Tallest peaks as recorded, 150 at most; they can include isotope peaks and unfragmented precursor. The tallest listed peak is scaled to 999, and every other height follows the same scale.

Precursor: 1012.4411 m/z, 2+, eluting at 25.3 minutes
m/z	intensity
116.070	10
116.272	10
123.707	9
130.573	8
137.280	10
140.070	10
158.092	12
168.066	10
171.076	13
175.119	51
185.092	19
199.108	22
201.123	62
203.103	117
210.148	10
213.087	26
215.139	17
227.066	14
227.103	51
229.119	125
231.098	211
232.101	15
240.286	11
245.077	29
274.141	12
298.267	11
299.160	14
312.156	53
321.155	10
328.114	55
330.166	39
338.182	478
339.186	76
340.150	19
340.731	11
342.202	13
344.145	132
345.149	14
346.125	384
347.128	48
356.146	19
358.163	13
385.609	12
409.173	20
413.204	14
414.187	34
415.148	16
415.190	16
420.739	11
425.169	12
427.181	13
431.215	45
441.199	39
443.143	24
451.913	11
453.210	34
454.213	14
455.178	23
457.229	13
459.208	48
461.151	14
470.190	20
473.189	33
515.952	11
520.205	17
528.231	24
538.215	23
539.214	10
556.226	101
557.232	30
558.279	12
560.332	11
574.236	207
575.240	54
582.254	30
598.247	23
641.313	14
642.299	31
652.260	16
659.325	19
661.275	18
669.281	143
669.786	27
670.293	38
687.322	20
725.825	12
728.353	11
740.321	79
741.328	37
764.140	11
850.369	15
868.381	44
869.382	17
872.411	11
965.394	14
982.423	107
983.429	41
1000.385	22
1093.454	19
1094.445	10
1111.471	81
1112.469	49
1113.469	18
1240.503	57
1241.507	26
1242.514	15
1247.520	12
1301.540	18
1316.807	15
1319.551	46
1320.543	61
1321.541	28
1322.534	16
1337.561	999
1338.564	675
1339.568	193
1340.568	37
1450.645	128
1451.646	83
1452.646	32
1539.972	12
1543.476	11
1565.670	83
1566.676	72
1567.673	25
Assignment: TEDLDLPEENQASEDYR
Match confidence: 99%
Modified residues: none | Chemical formula: C83H126N22O37 | Monoisotopic mass: 2022.8654 Da | Precursor mass error: +1.1 ppm | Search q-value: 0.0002 | Stretches of unproven order: T1-E2
Matched peaks: 175.119 is y1+, 338.182 is y2+, 453.210 is y3+, 582.254 is y4+, 669.281 is y5+, 740.321 is y6+, 868.381 is y7+, 982.423 is y8+, 1111.471 is y9+, 1240.503 is y10+, 1337.561 is y11+, 1450.645 is y12+, 725.825 is y12++, 1565.670 is y13+, 231.098 is b2+, 346.125 is b3+, 459.208 is b4+, 574.236 is b5+, 687.322 is b6+, 158.092 is y1-NH3+, 321.155 is y2-NH3+, 652.260 is y5-NH3+, 850.369 is y7-H2O+, 965.394 is y8-NH3+, 1093.454 is y9-H2O+, 1319.551 is y11-H2O+, 1320.543 is y11-NH3+, 213.087 is b2-H2O+, 328.114 is b3-H2O+, 441.199 is b4-H2O+, 203.103 is a2+, 431.215 is a4+, 659.325 is a6+, 199.108 is int PE-CO, 201.123 is int DL-CO, 227.066 is int ED-H2O, 227.103 is int PE, 229.119 is int DL, 245.077 is int ED, 340.150 is int EDL-H2O, 342.202 is int LDL, 344.145 is int DLD, 356.146 is int PEE, 358.163 is int EDL, 457.229 is int DLDL, 470.190 is int PEEN, 473.189 is int EDLD, 598.247 is int PEENQ, 232.101 is b2+ isotope, 339.186 is y2+ isotope, 345.149 is int DLD isotope, 347.128 is b3+ isotope, 454.213 is y3+ isotope, 575.240 is b5+ isotope, 741.328 is y6+ isotope, 869.382 is y7+ isotope, 983.429 is y8+ isotope, 1112.469 is y9+ isotope, 1113.469 is y9+ 2nd isotope, 1241.507 is y10+ isotope, 1242.514 is y10+ 2nd isotope, 1321.541 is y11-NH3+ isotope, 1322.534 is y11-NH3+ 2nd isotope, 1338.564 is y11+ isotope, 1339.568 is y11+ 2nd isotope, 1340.568 is y11+ 3rd isotope, 1451.646 is y12+ isotope, 1452.646 is y12+ 2nd isotope, 1566.676 is y13+ isotope, 1567.673 is y13+ 2nd isotope

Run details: The proteins were cleaved with trypsin. These spectra were measured on Q Exactive.